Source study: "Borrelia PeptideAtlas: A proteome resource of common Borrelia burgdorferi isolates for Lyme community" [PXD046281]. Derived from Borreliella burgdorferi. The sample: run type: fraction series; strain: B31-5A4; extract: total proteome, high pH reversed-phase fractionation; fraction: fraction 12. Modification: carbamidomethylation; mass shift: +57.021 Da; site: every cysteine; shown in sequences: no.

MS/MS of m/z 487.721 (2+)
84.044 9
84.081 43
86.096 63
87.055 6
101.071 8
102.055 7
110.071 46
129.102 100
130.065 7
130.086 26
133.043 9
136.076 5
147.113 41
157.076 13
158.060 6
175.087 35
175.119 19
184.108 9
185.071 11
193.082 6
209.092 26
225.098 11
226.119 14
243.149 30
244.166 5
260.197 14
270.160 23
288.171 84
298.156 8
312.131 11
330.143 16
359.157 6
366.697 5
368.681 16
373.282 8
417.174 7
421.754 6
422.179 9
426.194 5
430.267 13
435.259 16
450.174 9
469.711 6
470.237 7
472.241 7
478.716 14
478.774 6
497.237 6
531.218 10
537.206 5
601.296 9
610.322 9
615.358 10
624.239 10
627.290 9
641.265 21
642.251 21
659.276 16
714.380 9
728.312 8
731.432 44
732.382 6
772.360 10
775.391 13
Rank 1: W(+15.99)IQNSHSS (almost certain)
Intensity explained: 40%; Residues whose order the peaks leave open: none
Explained peaks: 288.171 -> a2, 86.096 -> imm L/I, 110.071 -> imm H, 175.087 -> a1, 209.092 -> y4^2, 642.251 -> y6-17, 641.265 -> y6-18, 659.276 -> y6, 330.143 -> y3, 478.716 -> prec-18^2, 312.131 -> y3-18, 531.218 -> y5, 772.360 -> y7, 627.290 -> b5-18, 84.044 -> imm Q-17, 298.156 -> b2-18, 101.071 -> imm Q, 417.174 -> y4, 87.055 -> imm N, 193.082 -> y2, 426.194 -> b7-18^2